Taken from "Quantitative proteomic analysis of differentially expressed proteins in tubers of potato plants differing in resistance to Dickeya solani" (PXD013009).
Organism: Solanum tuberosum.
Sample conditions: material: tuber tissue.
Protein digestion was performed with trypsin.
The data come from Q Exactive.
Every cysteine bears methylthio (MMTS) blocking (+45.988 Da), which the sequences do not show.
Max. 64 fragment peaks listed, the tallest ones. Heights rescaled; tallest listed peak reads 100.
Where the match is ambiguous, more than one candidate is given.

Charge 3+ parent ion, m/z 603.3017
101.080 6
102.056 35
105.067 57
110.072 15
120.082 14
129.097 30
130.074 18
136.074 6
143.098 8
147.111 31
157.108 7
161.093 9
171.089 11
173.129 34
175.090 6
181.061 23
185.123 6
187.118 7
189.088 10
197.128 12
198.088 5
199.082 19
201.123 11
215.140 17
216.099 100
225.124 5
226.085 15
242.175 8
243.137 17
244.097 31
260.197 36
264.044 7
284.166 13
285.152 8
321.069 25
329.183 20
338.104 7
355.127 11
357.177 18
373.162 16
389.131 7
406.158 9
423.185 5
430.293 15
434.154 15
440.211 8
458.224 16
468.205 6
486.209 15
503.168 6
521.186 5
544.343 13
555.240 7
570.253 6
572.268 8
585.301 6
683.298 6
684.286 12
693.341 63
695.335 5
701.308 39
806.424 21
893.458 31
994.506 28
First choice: SQIENELTSICNGILK - 99%
Modified residues: only the fixed ones; Calculated monoisotopic mass: 1806.8856 Da; Explained intensity: 59%; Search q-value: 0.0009; Precursor neutral mass: 1806.883 Da; Order not shown by the fragments: S1-Q2, N12-I14
Marked peaks: 216.099: b2, 693.341: y6, 701.308: b6, 260.197: y2, 102.056: immonium E, 173.129: internal SI-CO, 893.458: y8, 147.111: y1, 994.506: y9, 321.069: internal CNG, 806.424: y7, 329.183: b3, 357.177: internal IEN, 215.140: internal LT, 458.224: b4, 434.154: internal ICNG, 544.343: y5, 684.286: b6-NH3, 197.128: internal LT-H2O, 201.123: internal SI, 189.088: internal TS, 161.093: internal TS-CO, 572.268: b5, 440.211: b4-H2O, 264.044: internal CN, 555.240: b5-NH3, 683.298: b6-H2O, 198.088: b2-H2O